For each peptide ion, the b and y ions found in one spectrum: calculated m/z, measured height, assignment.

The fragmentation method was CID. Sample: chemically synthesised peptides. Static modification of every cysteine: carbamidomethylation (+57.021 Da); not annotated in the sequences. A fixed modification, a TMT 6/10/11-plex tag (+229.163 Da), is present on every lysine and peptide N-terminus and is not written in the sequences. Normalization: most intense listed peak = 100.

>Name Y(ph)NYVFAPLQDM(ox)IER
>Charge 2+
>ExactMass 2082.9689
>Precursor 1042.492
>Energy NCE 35
m/z | height | Annotation
417.246 | 2.0 | y3
473.200 | 7.0 | b1
544.774 | 1.0 | y9(2+)
564.281 | 22.0 | y4
587.243 | 9.0 | b2
679.308 | 5.0 | y5
749.374 | 2.0 | y12(2+)
750.306 | 30.0 | b3
806.395 | 1.0 | y13(2+)
807.367 | 5.0 | y6
849.375 | 59.0 | b4
920.451 | 4.0 | y7
996.443 | 85.0 | b5
1017.503 | 76.0 | y8
1067.480 | 100.0 | b6
1088.541 | 34.0 | y9
1164.533 | 5.0 | b7
1235.609 | 35.0 | y10
1277.617 | 12.0 | b8
1334.677 | 15.0 | y11
1405.675 | 11.0 | b9
1497.741 | 5.0 | y12
1520.702 | 43.0 | b10
1611.784 | 5.0 | y13
1780.822 | 1.0 | b12
1909.865 | 7.0 | b13

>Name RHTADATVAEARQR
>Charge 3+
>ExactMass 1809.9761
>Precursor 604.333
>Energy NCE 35
m/z | height | Annotation
175.119 | 3.8 | y1
230.143 | 3.8 | y3(2+)
265.662 | 22.6 | y4(2+)
303.178 | 5.7 | y2
365.701 | 3.8 | y6(2+)
386.271 | 7.6 | b1
405.725 | 49.0 | b5(2+)
415.236 | 5.7 | y7(2+)
441.243 | 9.4 | b6(2+)
459.279 | 3.8 | y3
465.759 | 3.8 | y8(2+)
491.767 | 7.6 | b7(2+)
501.278 | 100.0 | y9(2+)
523.330 | 7.6 | b2
530.316 | 7.6 | y4
541.301 | 24.5 | b8(2+)
558.791 | 9.4 | y10(2+)
576.820 | 13.2 | b9(2+)
594.310 | 3.8 | y11(2+)
624.378 | 1.9 | b3
641.341 | 15.1 | b10(2+)
644.834 | 5.7 | y12(2+)
659.358 | 3.8 | y5
676.860 | 3.8 | b11(2+)
695.415 | 3.8 | b4
713.363 | 45.3 | y13(2+)
730.395 | 9.4 | y6
754.910 | 18.9 | b12(2+)
810.442 | 58.5 | b5
818.939 | 22.6 | b13(2+)
829.464 | 13.2 | y7
1001.549 | 5.7 | y9
1281.675 | 5.7 | b10

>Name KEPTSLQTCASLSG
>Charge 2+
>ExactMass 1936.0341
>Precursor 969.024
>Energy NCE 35
m/z | height | Annotation
587.428 | 10.6 | b1
594.255 | 2.1 | y6
621.877 | 10.6 | b7(2+)
672.400 | 7.4 | b8(2+)
695.303 | 3.2 | y7
716.471 | 23.4 | b2
752.416 | 21.3 | b9(2+)
787.934 | 79.8 | b10(2+)
813.523 | 5.3 | b3
823.361 | 31.9 | y8
831.450 | 100.0 | b11(2+)
887.992 | 56.4 | b12(2+)
914.571 | 7.4 | b4
931.508 | 100.0 | b13(2+)
936.445 | 10.6 | y9
1001.603 | 4.3 | b5
1114.687 | 12.8 | b6
1221.578 | 6.4 | y12
1242.746 | 18.1 | b7
1343.793 | 6.4 | b8
1350.621 | 2.1 | y13
1503.824 | 2.1 | b9
1574.861 | 2.1 | b10